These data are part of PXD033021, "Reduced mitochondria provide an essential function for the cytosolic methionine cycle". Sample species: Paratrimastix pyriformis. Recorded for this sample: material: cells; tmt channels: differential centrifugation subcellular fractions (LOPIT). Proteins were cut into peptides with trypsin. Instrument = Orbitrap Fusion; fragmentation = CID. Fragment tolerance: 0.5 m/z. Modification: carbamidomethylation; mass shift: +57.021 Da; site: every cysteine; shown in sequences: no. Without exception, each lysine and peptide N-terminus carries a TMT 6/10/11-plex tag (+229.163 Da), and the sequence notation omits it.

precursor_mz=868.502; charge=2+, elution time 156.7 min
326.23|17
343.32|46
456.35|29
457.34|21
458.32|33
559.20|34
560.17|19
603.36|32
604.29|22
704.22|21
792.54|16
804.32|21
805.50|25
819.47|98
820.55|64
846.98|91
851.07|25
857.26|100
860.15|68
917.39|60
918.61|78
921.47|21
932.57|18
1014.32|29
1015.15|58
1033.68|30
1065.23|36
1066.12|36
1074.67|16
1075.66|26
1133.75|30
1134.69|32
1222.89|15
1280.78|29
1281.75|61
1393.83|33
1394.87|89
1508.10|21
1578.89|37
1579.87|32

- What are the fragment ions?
  804.32 = y8, 917.39 = y9, 1133.75 = y11, 1280.78 = y12, 1393.83 = y13, 456.35 = b2, 603.36 = b3, 704.22 = b4, 819.47 = b5, 932.57 = b6, 1074.67 = b8, 326.23 = y3-NH3, 343.32 = y3 or b1, 820.55 = b5 13C

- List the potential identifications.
  LLFTDIAAFATPAR
Posterior probability: 0.99
Competing matches: none in contention

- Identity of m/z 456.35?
  Identity of m/z 456.35: b2 - the first 2 residues (LL), charge 1+.